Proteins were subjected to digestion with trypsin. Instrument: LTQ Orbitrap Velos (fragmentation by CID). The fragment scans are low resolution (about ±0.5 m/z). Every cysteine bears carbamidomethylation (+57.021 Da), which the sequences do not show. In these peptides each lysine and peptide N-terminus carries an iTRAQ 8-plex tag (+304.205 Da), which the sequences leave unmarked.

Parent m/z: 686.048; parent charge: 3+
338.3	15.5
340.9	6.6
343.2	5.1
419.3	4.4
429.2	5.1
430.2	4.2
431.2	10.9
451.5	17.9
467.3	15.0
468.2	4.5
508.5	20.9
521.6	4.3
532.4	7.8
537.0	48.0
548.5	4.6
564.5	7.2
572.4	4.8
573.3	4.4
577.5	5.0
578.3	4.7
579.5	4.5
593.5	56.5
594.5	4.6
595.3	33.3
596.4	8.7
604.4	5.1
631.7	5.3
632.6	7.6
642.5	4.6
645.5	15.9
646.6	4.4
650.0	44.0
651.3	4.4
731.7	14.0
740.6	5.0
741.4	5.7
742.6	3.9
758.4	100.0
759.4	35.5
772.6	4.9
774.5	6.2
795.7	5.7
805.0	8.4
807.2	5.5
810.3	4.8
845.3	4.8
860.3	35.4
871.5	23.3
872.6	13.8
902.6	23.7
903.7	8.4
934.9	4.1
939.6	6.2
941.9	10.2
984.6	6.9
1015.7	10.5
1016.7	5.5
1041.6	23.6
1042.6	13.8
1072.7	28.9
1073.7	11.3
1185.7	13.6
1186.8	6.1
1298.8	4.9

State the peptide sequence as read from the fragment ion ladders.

Converting the precursor at m/z 686.048 (3+) to neutral mass gives 2055.122 Da.

y series | from C-terminus | start H2O + H+ (19.018):
y2 338.3: +319.3 = a gap, perhaps R + Y
y3 467.3: +129.0 = E
y4 595.3: +128.0 = Q
y5 758.4: +163.1 = Y
y6 871.5: +113.1 = L/I
y7 984.6: +113.1 = L/I
y8 1041.6: +57.0 = G
What is left from the last y ion to MH+: 1014.5 = an unread stretch

b ladder from the N-terminus, baseline proton = 1.007:
b1 419.3: +418.3 = N with the terminal +304.21
b2 532.4: +113.1 = L/I
b3 645.5: +113.1 = L/I
b4 774.5: +129.0 = E
b5 902.6: +128.1 = Q
b6 1015.7: +113.1 = L/I
b7 1072.7: +57.0 = G
b8 1185.7: +113.0 = L/I
b9 1298.8: +113.1 = L/I

Reading, N- to C-terminus: NLLEQLGLLYQE<gap 319.3> (unresolved stretches are given as masses). Leu and Ile weigh the same, so both are written L.

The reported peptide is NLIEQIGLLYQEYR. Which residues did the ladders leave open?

YR weighs 319.164, for the gap of 319.3.
Peptide mass: 2055.131 Da (calculated).

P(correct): 0.99
Identified fragments: y2 = 338.3, y3 = 467.3, y4 = 595.3, y5 = 758.4, y6 = 871.5, y7 = 984.6, y8 = 1041.6, y8++ = 521.6, b1 = 419.3, b2 = 532.4, b3 = 645.5, b4 = 774.5, b5 = 902.6, b6 = 1015.7, b6++ = 508.5, b7 = 1072.7, b7++ = 537.0, b8 = 1185.7, b8++ = 593.5, b9 = 1298.8, b9++ = 650.0, b10++ = 731.7, b11++ = 795.7, b12++ = 860.3, b13++ = 941.9, y5-NH3 = 741.4, y3 iso1 = 468.2, y4 iso1 = 596.4, b3 iso1 = 646.6, y5 iso1 = 759.4, y6 iso1 = 872.6, b5 iso1 = 903.7, b6 iso1 = 1016.7, y8 iso1 = 1042.6, b7 iso1 = 1073.7, b8 iso1 = 1186.8